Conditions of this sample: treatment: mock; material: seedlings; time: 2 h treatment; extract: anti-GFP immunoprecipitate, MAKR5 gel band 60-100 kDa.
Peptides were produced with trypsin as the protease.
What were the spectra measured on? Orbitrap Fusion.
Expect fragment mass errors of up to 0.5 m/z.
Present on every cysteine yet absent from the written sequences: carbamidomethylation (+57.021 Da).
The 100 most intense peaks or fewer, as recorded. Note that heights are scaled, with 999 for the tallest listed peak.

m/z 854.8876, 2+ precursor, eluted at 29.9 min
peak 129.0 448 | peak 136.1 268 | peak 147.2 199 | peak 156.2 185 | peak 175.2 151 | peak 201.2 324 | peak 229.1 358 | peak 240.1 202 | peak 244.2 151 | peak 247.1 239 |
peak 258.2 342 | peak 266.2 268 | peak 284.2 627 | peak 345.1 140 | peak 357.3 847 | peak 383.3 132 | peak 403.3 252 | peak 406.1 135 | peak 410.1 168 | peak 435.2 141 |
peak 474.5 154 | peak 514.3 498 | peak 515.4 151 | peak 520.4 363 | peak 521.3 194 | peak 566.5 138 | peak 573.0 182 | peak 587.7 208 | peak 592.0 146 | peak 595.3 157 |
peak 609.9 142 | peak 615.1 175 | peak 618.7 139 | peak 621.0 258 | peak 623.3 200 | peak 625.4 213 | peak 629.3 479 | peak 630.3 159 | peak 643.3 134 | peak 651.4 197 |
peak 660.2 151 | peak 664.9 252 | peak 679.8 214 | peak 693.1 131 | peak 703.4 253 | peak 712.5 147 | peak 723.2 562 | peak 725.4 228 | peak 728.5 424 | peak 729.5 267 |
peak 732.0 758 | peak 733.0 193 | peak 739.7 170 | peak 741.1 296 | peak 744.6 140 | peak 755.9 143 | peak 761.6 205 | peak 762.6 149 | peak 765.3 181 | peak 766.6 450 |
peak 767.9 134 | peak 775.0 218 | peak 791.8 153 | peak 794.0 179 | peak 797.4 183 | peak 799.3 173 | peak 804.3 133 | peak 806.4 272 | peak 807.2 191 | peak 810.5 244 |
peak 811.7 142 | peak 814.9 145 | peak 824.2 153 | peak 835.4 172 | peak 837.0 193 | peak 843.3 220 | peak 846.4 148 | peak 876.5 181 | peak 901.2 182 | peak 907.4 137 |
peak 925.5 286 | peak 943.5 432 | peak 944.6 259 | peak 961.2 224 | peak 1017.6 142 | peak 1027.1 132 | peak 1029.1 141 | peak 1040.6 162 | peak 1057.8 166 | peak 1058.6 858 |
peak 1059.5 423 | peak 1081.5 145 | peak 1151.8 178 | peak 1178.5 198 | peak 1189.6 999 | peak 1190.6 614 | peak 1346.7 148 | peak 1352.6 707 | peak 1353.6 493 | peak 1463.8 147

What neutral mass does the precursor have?
1707.761 Da, the result of (m/z minus 1.00728) times 2.

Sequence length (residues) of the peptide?
The peptide has 15 residues.

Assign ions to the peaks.
136.1 imm(Y), 147.2 y1, 201.2 a2, 229.1 b2, 266.2 y2-H2O, 284.2 y2, 357.3 b3, 383.3 y3, 514.3 y4, 515.4 y4 13C, 520.4 b4, 595.3 y11(2+), 623.3 a5, 629.3 y5, 630.3 y5 13C, 651.4 b5, 728.5 y6, 741.1 y13(2+), 766.6 b6, 835.4 b7-H2O, 925.5 y9-H2O, 943.5 y9, 944.6 y9 13C, 1040.6 y10-H2O, 1058.6 y10, 1059.5 y10 13C, 1178.5 b11-NH3, 1189.6 y11, 1190.6 y11 13C, 1352.6 y12, 1353.6 y12 13C

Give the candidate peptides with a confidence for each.
VEQYMDSGAVDMVHK
Posterior probability: 0.99

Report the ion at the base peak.
For m/z 1189.6, the assignment is y11: the last 11 residues (MDSGAVDMVHK), charge 1+.

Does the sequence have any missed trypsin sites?
Zero missed sites.

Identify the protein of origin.
Berberine bridge enzyme-like 19 (At4g20830, Q9SVG4), residues 266 to 280 (not unique: other genes encoding it, 4).

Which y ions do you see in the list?
y1, y2, y3, y4, y5, y6, y9, y10, y11, y12 and y13.